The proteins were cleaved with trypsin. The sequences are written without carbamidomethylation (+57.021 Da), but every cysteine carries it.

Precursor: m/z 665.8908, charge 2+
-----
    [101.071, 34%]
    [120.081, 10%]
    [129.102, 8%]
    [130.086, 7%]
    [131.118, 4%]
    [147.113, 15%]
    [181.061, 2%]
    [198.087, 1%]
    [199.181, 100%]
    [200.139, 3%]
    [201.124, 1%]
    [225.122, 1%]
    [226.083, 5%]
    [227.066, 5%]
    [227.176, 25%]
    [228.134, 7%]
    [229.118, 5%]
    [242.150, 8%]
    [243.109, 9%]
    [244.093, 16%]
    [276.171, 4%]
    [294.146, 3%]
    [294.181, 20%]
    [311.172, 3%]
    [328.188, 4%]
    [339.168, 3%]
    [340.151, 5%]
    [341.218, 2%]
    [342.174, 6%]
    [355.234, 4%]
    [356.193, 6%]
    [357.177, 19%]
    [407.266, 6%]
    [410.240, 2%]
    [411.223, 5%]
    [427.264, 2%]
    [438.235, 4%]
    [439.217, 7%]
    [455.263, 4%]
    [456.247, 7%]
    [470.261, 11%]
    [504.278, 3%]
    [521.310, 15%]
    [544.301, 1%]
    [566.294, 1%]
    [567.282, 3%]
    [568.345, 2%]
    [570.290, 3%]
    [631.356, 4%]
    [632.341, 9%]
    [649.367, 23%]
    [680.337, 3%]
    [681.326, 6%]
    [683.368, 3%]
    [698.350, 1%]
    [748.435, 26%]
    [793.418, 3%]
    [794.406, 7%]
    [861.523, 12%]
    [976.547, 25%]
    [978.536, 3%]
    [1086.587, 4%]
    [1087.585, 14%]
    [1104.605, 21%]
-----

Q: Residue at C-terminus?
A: K (lysine).

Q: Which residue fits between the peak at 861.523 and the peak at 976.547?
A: The gap equals 115.024 and corresponds to aspartate (D), which has a residue mass of 115.027.

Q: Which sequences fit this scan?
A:
  IIQDLVQNIFK [secure, 99%]

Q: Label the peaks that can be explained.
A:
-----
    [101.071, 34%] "imm. Q"
    [120.081, 10%] "imm. F"
    [129.102, 8%] "y1-H2O"
    [130.086, 7%] "y1-NH3"
    [131.118, 4%] "n/a"
    [147.113, 15%] "y1"
    [181.061, 2%] "n/a"
    [198.087, 1%] "n/a"
    [199.181, 100%] "a2"
    [200.139, 3%] "int(VQ-CO)"
    [201.124, 1%] "int(DL-CO)"
    [225.122, 1%] "n/a"
    [226.083, 5%] "n/a"
    [227.066, 5%] "n/a"
    [227.176, 25%] "b2"
    [228.134, 7%] "int(VQ)"
    [229.118, 5%] "int(DL)"
    [242.150, 8%] "int(IQ)"
    [243.109, 9%] "int(QN)"
    [244.093, 16%] "int(QD)"
    [276.171, 4%] "y2-H2O"
    [294.146, 3%] "n/a"
    [294.181, 20%] "y2"
    [311.172, 3%] "n/a"
    [328.188, 4%] "int(DLV)"
    [339.168, 3%] "n/a"
    [340.151, 5%] "n/a"
    [341.218, 2%] "int(LVQ)"
    [342.174, 6%] "n/a"
    [355.234, 4%] "b3"
    [356.193, 6%] "int(QNI)"
    [357.177, 19%] "int(IQD)"
    [407.266, 6%] "y3"
    [410.240, 2%] "n/a"
    [411.223, 5%] "n/a"
    [427.264, 2%] "n/a"
    [438.235, 4%] "n/a"
    [439.217, 7%] "n/a"
    [455.263, 4%] "int(LVQN)"
    [456.247, 7%] "int(QDLV)"
    [470.261, 11%] "b4"
    [504.278, 3%] "y4-NH3"
    [521.310, 15%] "y4"
    [544.301, 1%] "n/a"
    [566.294, 1%] "n/a"
    [567.282, 3%] "n/a"
    [568.345, 2%] "n/a"
    [570.290, 3%] "n/a"
    [631.356, 4%] "n/a"
    [632.341, 9%] "y5-NH3"
    [649.367, 23%] "y5"
    [680.337, 3%] "n/a"
    [681.326, 6%] "n/a"
    [683.368, 3%] "n/a"
    [698.350, 1%] "n/a"
    [748.435, 26%] "y6"
    [793.418, 3%] "n/a"
    [794.406, 7%] "n/a"
    [861.523, 12%] "y7"
    [976.547, 25%] "y8"
    [978.536, 3%] "n/a"
    [1086.587, 4%] "y9-H2O"
    [1087.585, 14%] "y9-NH3"
    [1104.605, 21%] "y9"
-----

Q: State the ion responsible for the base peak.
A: Peak at m/z 199.181, assigned a2: the first 2 residues (II), charge 1+, minus CO.